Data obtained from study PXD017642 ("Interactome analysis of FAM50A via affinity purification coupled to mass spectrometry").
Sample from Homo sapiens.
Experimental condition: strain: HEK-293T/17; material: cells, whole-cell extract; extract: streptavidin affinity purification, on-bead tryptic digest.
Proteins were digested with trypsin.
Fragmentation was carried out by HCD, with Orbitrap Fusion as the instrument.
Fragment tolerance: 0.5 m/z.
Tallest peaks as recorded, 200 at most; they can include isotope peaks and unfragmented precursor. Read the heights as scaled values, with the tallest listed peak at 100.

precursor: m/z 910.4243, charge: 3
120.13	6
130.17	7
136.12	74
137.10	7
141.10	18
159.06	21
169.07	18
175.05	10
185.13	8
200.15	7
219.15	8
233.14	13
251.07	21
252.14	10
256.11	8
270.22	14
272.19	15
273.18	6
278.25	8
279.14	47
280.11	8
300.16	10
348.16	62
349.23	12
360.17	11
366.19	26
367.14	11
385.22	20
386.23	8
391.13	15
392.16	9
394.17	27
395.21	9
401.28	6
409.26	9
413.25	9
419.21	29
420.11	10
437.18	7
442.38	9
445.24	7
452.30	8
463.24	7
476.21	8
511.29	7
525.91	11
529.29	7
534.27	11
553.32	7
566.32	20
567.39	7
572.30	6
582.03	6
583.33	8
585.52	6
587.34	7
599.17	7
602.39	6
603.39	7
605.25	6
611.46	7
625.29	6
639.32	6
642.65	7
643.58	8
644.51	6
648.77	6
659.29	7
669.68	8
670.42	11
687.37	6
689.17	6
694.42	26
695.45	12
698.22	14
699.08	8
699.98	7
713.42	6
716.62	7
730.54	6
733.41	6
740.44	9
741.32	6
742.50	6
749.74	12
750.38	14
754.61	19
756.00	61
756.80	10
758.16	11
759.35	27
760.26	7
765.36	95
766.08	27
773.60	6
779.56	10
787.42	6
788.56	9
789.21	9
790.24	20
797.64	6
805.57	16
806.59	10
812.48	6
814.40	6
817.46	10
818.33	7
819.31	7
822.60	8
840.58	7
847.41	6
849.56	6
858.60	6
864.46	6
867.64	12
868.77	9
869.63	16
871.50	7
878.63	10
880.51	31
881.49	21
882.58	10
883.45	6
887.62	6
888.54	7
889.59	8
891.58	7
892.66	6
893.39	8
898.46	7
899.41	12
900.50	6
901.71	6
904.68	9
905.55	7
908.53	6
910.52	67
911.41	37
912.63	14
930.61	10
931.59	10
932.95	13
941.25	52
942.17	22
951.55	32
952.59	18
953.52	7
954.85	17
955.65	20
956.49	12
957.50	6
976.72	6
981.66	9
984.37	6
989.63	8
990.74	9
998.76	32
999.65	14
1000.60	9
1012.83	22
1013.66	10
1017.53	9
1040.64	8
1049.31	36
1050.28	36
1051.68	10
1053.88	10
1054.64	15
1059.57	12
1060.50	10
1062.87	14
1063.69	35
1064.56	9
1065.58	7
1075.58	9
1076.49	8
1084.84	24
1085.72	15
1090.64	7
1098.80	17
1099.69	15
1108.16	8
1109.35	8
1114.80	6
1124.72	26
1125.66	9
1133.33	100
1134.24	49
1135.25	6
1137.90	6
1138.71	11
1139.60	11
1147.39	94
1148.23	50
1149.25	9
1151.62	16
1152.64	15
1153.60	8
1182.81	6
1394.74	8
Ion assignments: 452.30: y3, 566.32: y4, 694.42: y5, 880.51: y6, 951.55: y7, 1151.62: y9, 1394.74: y11, 754.61: y12(2+), 941.25: y17(2+), 998.76: y18(2+), 1098.80: y20(2+), 1147.39: y21(2+), 765.36: y21(3+), 1182.81: y22(2+), 279.14: b2, 366.19: b3, 437.18: b4, 534.27: b5, 605.25: b6, 1139.60: b22(2+), 348.16: b3-H2O, 419.21: b4-H2O, 587.34: b6-H2O, 409.26: a4, 525.91: y8(2+) or b11(2+), 790.24: y13(2+) or b16(2+), 136.12: Y immonium, 159.06: W immonium, 420.11: b4-H2O 13C, 567.39: y4 13C, 695.45: y5 13C, 881.49: y6 13C, 952.59: y7 13C
Leading candidate: YDSAPAT[Formyl]DGSGTALGWTVAWKNNYR
Posterior probability: 0.50
Not ruled out: YDSAPATDGS[Formyl]GTALGWTVAWKNNYR [0.30]; YDSAPATDGSGT[Formyl]ALGWTVAWKNNYR [0.10]
Positional isomers that this scan does not fully resolve.
Species: Streptomyces avidinii